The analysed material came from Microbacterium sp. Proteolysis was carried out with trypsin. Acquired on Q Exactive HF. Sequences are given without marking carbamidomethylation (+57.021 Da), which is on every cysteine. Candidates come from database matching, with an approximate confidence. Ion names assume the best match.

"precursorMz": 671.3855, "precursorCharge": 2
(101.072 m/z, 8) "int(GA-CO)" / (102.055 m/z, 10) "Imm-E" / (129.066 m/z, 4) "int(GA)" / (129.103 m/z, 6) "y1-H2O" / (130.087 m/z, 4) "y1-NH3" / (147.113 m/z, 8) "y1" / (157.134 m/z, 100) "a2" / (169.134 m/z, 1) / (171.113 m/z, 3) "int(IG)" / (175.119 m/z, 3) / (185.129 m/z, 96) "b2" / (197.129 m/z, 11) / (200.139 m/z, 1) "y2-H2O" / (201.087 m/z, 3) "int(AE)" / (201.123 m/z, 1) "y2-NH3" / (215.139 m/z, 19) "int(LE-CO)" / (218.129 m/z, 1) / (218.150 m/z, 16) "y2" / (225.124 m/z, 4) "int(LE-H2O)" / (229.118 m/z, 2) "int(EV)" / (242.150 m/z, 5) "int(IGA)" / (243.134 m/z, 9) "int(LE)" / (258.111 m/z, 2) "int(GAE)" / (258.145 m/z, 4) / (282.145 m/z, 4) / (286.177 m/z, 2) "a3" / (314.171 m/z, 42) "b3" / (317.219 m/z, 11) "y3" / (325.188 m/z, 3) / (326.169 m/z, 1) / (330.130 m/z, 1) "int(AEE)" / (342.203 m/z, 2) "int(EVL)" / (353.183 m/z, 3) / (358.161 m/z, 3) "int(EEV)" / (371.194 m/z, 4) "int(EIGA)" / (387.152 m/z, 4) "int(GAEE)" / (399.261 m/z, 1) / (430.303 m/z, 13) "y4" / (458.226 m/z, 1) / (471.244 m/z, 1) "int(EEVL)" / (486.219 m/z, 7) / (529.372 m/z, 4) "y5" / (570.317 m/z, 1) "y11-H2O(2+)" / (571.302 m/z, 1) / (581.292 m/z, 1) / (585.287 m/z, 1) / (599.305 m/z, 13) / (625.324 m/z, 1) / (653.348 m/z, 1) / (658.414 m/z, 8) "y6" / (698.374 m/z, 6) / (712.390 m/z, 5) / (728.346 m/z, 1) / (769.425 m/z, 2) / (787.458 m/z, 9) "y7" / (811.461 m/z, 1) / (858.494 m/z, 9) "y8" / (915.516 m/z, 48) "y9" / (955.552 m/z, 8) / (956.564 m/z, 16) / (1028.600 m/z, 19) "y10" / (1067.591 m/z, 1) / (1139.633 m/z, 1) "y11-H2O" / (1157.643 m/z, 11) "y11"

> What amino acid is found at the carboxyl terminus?
Lysine (K)

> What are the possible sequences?
ALEIGAEEVLVAK
Posterior probability: 99%